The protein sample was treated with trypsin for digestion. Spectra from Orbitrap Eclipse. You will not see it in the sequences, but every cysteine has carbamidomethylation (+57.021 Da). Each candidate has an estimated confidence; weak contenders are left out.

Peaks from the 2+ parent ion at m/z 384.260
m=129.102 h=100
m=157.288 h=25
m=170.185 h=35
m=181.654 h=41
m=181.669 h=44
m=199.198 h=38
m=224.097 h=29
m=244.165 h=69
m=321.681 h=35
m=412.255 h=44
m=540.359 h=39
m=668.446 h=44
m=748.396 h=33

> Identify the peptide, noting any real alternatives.
VKKPAPK - 99%

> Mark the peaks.
y2 +PK (244.165), y4 +PA (412.255), y5 +K (540.359), y6 +K (668.446), y1-H2O (129.102)

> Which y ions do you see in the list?
y2, y4, y5 and y6.